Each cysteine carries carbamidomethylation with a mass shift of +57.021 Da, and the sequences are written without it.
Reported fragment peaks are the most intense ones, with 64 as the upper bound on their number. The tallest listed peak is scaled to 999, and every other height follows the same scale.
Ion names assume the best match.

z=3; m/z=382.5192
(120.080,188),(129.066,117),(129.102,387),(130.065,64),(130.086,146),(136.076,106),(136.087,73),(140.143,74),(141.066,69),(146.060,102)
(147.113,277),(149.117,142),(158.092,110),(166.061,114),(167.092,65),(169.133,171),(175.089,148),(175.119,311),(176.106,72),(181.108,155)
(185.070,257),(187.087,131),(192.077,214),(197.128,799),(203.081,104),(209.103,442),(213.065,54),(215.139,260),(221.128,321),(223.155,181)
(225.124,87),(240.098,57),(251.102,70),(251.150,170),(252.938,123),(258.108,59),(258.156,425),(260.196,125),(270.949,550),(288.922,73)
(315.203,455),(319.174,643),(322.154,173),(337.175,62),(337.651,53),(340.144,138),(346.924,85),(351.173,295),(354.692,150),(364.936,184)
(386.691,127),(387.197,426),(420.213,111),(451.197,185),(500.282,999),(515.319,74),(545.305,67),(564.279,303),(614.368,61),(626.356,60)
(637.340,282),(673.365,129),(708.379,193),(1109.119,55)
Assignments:
158.092 → y1-NH3
175.119 → y1
215.139 → a2
225.124 → b2-H2O
258.156 → y2-CH4SO
319.174 → y5-CH4SO 2+
322.154 → y2
351.173 → y5 2+
354.692 → y6-CH4SO 2+
386.691 → y6 2+
387.197 → y3-CH4SO
451.197 → y3
500.282 → y4-CH4SO
564.279 → y4
637.340 → y5-CH4SO
708.379 → y6-CH4SO
Likeliest peptide: ELMAHLEM(ox)R (0.90)
Modifications: oxidation on M8
Molecular formula: C47H80N14O15S2
Precursor mass error: -1.0 ppm
Share of listed intensity explained: 39%
Bonds covered: 6 of 8
Residues whose order the peaks leave open: E1-M3

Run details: Proteolytic enzyme: trypsin. Acquired on Orbitrap Fusion.